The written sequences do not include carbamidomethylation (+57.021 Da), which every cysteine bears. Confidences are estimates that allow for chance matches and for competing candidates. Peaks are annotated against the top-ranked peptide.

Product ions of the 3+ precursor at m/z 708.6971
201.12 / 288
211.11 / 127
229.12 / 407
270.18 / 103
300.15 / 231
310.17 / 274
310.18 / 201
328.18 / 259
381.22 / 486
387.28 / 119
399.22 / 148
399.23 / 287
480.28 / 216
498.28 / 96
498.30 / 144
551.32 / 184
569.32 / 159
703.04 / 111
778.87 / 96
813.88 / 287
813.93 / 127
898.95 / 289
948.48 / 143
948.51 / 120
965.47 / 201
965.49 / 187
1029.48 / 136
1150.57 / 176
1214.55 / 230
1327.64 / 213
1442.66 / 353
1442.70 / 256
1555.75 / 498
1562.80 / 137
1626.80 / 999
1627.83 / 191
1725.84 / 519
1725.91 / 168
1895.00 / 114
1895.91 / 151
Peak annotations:
* 387.28 = y3 +VIR
* 1029.48 = y9
* 1214.55 = y11 +GQ
* 1327.64 = y12 +L
* 1442.66 = y13 +D
* 1555.75 = y14 +I
* 1626.80 = y15 +A
* 813.88 = y15^2+
* 1725.84 = y16 +V
* 898.95 = y17^2+ +A
* 1895.91 = y18 +V
* 948.48 = y18^2+
* 229.12 = b2 +EV
* 328.18 = b3 +V
* 399.23 = b4 +A
* 498.30 = b5 +V
* 569.32 = b6 +A
* 965.47 = y9-CH4SO
* 1150.57 = y11-CH4SO
* 1562.80 = y15-CH4SO
* 211.11 = b2-H2O
* 310.17 = b3-H2O
* 381.22 = b4-H2O
* 480.28 = b5-H2O
* 551.32 = b6-H2O
* 201.12 = a2
* 270.18 = VVA internal
* 300.15 = AID internal
Top hit: EVVAVAIDLGQGGEHM(ox)DVIR - 99%
PTMs: oxidation on M16
Theoretical neutral mass: 2123.0681 Da
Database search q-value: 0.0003
Measured neutral mass: 2123.069 Da
Residues the ladder does not order: E1-V2, G10-Q11, G12-D17, V18-R20

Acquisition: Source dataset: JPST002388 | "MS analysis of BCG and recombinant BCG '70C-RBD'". Sample conditions: organism: Mycobacterium bovis BCG; medium: Sauton medium; extract: SDS-PAGE gel band, in-gel trypsin digest. The peptides result from digestion with trypsin. Recorded on TripleTOF 5600.